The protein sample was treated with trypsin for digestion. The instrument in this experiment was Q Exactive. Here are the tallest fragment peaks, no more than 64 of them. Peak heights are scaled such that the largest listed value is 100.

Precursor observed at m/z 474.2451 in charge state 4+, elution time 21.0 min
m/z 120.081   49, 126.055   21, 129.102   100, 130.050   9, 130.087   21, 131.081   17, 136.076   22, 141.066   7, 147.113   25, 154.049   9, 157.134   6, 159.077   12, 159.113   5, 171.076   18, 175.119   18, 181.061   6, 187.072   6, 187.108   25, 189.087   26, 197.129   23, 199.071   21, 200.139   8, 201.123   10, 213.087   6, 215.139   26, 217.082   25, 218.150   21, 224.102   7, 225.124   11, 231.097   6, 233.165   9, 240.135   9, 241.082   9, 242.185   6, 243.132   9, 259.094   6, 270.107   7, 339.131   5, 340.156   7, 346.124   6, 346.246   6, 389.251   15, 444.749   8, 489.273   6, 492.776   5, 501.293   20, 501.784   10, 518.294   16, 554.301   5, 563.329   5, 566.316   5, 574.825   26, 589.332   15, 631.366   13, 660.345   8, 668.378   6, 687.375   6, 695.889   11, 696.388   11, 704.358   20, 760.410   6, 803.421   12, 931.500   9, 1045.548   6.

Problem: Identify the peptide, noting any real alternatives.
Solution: ESASEELFIRQEEKAK 0.99

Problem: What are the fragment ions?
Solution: 129.102 y1-H2O, 120.081 Imm-F, 574.825 y9 2+, 189.087 a2, 147.113 y1, 217.082 b2, 218.150 y2, 199.071 b2-H2O, 130.087 y1-NH3, 501.293 y8 2+, 631.366 y10 2+, 696.388 y11 2+ isotope, 695.889 y11 2+, 201.123 y2-NH3, 200.139 y2-H2O, 444.749 y7 2+, 270.107 b3-H2O, 346.124 internal SEE, 346.246 y3, 687.375 y11-NH3 2+, 760.410 y12 2+, 492.776 y8-NH3 2+, 566.316 y9-NH3 2+

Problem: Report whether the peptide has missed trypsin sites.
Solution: 2 altogether: after R10 and K14.

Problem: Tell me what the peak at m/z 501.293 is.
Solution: The peak at m/z 501.293 is assigned to y8 2+, which represents the last 8 residues (IRQEEKAK), charge 2+.

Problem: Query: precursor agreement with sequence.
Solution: By calculation the m/z is 474.2443, which means an error of +1.8 ppm.